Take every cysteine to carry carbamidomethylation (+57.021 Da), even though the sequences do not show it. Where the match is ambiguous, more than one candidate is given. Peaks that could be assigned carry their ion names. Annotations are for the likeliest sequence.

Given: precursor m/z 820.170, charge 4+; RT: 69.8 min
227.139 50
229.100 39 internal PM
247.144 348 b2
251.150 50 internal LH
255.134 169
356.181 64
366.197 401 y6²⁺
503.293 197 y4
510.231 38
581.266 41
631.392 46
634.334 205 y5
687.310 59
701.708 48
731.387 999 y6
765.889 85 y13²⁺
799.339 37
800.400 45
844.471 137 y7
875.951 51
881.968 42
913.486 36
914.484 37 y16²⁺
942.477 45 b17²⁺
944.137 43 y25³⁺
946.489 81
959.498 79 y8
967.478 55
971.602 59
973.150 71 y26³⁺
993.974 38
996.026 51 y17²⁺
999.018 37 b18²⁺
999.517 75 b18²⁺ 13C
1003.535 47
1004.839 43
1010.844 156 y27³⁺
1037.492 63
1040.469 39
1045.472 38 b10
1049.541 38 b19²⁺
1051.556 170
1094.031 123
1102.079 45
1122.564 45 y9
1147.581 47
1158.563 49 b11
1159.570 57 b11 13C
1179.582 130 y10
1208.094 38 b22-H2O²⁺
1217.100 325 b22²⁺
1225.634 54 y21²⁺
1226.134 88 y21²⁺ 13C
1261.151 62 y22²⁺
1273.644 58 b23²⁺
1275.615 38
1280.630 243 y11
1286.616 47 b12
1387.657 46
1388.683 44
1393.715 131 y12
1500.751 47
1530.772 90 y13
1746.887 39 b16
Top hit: FVLSN(deam)GHASMLQYALLHLTGYDLPMSQLR as its M+1 isotope
Confidence: probable
Calculated mass: 3275.6471 Da
Explained intensity: 73%
Backbone bonds with an ion: 19 of 28
Precursor neutral mass: 3276.651 Da (M+1 peak)

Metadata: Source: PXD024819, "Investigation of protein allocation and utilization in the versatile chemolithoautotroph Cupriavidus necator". Taxonomy: Cupriavidus necator H16. Conditions of this sample: strain: H16 (DSM 428); genome: GCA_000009285.2; material: whole cells; setting: chemostat steady state; medium: minimal medium, ammonium limitation (fructose carbon source); dilution rate: 0.25 per hour. The digest was prepared with trypsin. Precursors were fragmented using HCD; instrument: Q Exactive HF.